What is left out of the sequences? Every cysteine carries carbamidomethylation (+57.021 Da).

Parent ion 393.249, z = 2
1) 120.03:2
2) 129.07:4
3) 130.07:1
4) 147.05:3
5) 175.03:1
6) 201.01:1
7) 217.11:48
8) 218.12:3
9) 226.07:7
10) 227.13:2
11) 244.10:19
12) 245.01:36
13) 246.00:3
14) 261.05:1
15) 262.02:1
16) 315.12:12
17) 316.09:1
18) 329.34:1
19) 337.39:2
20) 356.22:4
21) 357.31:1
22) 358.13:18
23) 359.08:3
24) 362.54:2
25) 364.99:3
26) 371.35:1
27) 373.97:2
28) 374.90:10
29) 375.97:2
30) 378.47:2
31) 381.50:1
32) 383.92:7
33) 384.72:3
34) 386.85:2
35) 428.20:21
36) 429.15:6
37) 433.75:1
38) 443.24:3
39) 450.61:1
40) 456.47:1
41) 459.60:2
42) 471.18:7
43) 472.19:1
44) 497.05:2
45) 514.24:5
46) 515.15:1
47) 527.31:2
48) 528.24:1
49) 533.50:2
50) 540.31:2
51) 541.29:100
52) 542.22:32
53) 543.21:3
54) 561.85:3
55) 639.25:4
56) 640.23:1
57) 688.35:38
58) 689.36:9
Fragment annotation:
  541.29 y5
  217.11 a2
  688.35 y6
  245.01 b2
  428.20 y4
  244.10 y2
  358.13 b3
  315.12 y3
  689.36 y6 isotope
  226.07 y2-18
  471.18 b4
  429.15 y4 isotope
  514.24 a5
  639.25 b6
  129.07 y1-18
  147.05 y1
  443.24 a4
  359.08 b3 isotope
  472.19 b4 isotope
  640.23 b6 isotope
Sequence: PFLLAPK, probability 99%
Modifications: none
Molecular formula: C40H64N8O8
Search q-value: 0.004
Observed mass: 784.483 Da
Specificity: one end was not made by the enzyme

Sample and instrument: The sample: run type: standard; material: synthetic tryptic peptide pool. Fragmentation: CID; instrument: Orbitrap Fusion ETD. Fragments were measured at unit resolution, so match them within 0.5 m/z. Sample: chemically synthesised peptides.